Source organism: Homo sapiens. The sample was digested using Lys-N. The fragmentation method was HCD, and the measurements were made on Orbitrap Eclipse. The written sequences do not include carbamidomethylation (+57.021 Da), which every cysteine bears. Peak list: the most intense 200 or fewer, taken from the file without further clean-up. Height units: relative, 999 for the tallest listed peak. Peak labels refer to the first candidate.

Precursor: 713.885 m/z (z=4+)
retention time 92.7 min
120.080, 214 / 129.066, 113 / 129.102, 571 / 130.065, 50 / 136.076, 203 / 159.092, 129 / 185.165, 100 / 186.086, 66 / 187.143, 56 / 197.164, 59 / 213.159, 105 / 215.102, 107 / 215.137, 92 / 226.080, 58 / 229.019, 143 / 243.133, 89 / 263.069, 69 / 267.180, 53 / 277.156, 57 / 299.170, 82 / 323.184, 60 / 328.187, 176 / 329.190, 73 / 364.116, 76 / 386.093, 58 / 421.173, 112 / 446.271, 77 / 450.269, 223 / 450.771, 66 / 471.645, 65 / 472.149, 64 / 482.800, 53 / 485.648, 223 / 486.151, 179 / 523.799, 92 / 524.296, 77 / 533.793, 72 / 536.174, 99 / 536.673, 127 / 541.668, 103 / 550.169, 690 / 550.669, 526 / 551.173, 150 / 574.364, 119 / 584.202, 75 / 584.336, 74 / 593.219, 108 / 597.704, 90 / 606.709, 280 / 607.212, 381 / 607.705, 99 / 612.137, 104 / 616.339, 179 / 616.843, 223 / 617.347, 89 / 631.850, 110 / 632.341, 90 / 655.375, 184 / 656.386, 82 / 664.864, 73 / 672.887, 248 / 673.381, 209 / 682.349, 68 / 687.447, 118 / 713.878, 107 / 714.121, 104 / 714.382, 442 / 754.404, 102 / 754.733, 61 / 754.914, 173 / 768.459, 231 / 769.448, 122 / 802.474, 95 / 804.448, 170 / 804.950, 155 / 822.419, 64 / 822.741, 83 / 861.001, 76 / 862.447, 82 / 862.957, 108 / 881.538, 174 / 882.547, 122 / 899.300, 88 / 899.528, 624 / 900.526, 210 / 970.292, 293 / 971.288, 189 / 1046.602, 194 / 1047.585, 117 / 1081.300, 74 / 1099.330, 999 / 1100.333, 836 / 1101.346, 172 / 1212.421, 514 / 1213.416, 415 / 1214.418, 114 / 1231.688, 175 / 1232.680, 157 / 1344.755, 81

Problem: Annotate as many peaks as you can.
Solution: 120.08 -> immonium F | 136.08 -> immonium Y | 299.17 -> internal LGQ | 328.19 -> b6++ | 364.12 -> internal TM(ox)D | 446.27 -> y4 | 450.27 -> y8++ | 450.77 -> y8++ M+1 | 482.80 -> b9-H2O++ | 523.80 -> y9++ | 524.30 -> y9++ M+1 | 574.36 -> y5 | 584.34 -> b5 | 616.34 -> y11++ | 616.84 -> y11++ M+1 | 617.35 -> y11++ M+2 | 655.38 -> b6 | 672.89 -> y12++ | 687.45 -> y6 | 713.88 -> precursor++++ | 754.40 -> y13++ | 768.46 -> b7 | 802.47 -> y7 | 862.45 -> y15++ | 881.54 -> b8 | 882.55 -> b8 M+1 | 899.53 -> y8 | 900.53 -> y8 M+1 | 1046.60 -> y9 | 1231.69 -> y11 | 1344.76 -> y12

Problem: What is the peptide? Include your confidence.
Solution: KLVDQALLTM(ox)DTYLGQFPDIKSRIA
Estimated probability: 99%
Could also be: -

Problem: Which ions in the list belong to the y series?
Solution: y4, y5, y6, y7, y8, y9, y11, y12, y13 and y15.